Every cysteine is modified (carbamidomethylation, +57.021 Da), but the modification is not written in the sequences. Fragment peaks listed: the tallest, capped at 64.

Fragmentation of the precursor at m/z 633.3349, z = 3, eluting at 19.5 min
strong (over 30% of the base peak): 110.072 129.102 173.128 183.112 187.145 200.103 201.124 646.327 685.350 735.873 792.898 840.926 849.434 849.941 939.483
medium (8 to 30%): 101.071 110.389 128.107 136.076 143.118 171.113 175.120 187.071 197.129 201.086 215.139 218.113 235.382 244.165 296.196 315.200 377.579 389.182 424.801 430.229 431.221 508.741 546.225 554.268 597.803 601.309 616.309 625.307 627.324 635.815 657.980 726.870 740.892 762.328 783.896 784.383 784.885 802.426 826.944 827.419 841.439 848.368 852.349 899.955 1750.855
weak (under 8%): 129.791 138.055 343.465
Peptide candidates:
* VTLNTVGHHHRPPPHQA (99%)
Modifications: none
Theoretical neutral mass: 1896.9819 Da
Mass error: +0.5 ppm
Cleavages seen: 10 of 16
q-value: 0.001
Protein match: Cadherin-1 (CDH1, P12830)
Location: 114-130
Taxon: Homo sapiens
Precursor neutral mass: 1896.983 Da
Stretches of unproven order: G7-H9, P12-H15, Q16-A17
Marked peaks: y2+ 218.11, y6+ 646.33, y7+ 802.43, y8+ 939.48, y11++ 635.82, y12++ 685.35, y13++ 735.87, y14++ 792.90, y15++ 849.43, y16++ 899.96, b2+ 201.12, y2-H2O+ 200.10, y2-NH3+ 201.09, y13-H2O++ 726.87, y14-H2O++ 783.90, y14-NH3++ 784.38, y15-NH3++ 840.93, b2-H2O+ 183.11, b3-H2O+ 296.20, a2+ 173.13, parent-H2O+++ 627.32, TL-CO internal 187.15, TL-H2O internal 197.13, TL internal 215.14, TLNT internal 430.23, HHR internal 431.22, immonium Q 101.07, immonium H 110.07, y14-NH3++ M+1 784.89, y15++ M+1 849.94

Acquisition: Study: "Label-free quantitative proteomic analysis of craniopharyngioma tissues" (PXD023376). Sample: Homo sapiens. Label-free proteomic comparison of the two craniopharyngioma subtypes, adamantinomatous (ACP) and papillary (PCP), using frozen tumor tissue. Six ACP and six PCP tumors were each analysed by single-run LC-MS/MS to find subtype-associated protein changes. Sample conditions: material: tumor tissue; clinical group: adamantinomatous craniopharyngioma. The digest was prepared with trypsin. Fragmentation by HCD; spectra measured on Q Exactive Plus.